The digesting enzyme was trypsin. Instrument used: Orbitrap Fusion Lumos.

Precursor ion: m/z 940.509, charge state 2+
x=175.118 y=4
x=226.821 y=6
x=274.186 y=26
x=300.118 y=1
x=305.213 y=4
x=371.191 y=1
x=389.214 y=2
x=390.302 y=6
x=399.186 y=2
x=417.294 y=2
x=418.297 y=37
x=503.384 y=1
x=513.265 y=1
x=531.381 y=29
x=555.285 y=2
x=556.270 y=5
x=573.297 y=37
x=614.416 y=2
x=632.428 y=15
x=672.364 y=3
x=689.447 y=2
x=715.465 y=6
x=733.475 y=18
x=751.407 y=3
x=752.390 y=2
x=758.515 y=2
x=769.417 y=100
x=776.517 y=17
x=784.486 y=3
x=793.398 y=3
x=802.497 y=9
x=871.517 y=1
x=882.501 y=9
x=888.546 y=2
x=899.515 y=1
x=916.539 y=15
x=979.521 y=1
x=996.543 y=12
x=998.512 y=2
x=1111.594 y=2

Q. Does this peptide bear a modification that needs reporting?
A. The answer is yes: a TMTpro tag on the N-terminus and trioxidation on C5.

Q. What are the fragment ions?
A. 175.118 (y1 +R), 274.186 (y2 +V), 389.214 (y3 +D), 573.297 (y5 +PS), 672.364 (y6 +V), 769.417 (y7 +P), 882.501 (y8 +I), 996.543 (y9 +N), 418.297 (b1 +(tmtpro)-L), 531.381 (b2 +L), 632.428 (b3 +T), 733.475 (b4 +T), 998.512 (b6 +C(triox)N), 1111.594 (b7 +I), 555.285 (y5-H2O), 556.270 (y5-NH3), 751.407 (y7-H2O), 752.390 (y7-NH3), 979.521 (y9-NH3), 614.416 (b3-H2O), 715.465 (b4-H2O), 390.302 (a1), 503.384 (a2), 300.118 (internal-PSD), 399.186 (internal-VPSD), 305.213 (intact tag)

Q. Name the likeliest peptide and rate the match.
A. (tmtpro)-LLTTC(triox)NIPVPSDVR
Reliability: 0.90

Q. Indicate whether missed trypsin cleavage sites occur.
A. There are none.

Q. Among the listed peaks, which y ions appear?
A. y1, y2, y3, y5, y6, y7, y8 and y9.

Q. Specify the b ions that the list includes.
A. b1, b2, b3, b4, b6 and b7.